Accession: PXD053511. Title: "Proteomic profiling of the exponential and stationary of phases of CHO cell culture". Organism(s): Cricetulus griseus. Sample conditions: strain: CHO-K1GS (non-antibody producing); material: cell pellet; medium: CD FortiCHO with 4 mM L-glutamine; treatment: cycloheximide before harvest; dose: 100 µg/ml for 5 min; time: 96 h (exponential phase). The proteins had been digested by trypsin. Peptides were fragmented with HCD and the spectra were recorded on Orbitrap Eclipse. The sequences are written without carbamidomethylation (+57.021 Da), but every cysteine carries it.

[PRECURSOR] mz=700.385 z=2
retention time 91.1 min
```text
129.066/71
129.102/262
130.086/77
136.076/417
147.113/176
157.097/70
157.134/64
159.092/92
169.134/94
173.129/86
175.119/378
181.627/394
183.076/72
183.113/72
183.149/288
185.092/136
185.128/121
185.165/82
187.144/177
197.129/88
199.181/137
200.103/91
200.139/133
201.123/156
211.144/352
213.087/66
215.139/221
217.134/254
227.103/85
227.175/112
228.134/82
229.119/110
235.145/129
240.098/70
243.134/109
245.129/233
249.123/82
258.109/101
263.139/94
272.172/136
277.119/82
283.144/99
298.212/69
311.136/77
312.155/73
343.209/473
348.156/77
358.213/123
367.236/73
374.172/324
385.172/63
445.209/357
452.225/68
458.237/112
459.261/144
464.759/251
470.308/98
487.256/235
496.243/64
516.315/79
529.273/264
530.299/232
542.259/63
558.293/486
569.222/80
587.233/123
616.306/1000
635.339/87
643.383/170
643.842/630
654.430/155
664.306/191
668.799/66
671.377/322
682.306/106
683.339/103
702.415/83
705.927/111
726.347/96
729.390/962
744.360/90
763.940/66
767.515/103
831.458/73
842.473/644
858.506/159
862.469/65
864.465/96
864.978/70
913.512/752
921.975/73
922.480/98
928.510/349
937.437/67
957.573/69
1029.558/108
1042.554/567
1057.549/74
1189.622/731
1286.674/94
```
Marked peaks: [(175.12, "y1"), (272.17, "y2"), (343.21, "y3"), (458.24, "y4"), (529.27, "y5"), (616.31, "y6"), (729.39, "y7"), (842.47, "y8"), (913.51, "y9"), (1042.55, "y10"), (1189.62, "y11"), (1286.67, "y12"), (643.84, "y12++"), (211.14, "b2"), (358.21, "b3"), (487.26, "b4"), (558.29, "b5"), (671.38, "b6"), (1057.55, "b10"), (183.15, "a2"), (459.26, "a4"), (530.30, "a5"), (643.38, "a6"), (1029.56, "a10"), (157.13, "internal AL-CO"), (173.13, "internal LS-CO"), (183.11, "internal LS-H2O"), (185.13, "internal AL"), (199.18, "internal LL-CO"), (201.12, "internal LS"), (217.13, "internal PF-CO"), (227.18, "internal LL"), (245.13, "internal PF"), (249.12, "internal FE-CO"), (258.11, "internal ADA"), (277.12, "internal FE"), (298.21, "internal ALL"), (348.16, "internal FEA"), (374.17, "internal PFE"), (445.21, "internal PFEA")]
Top hit: LPFEALLSADAPR [confident, 99%]
Mods: none
Calculated monoisotopic mass: 1398.7507 Da
Intensity explained: 62%
Protein: Sphingomyelin synthase-related protein 1 (Samd8, A0A9J7J640)
Location: 22-34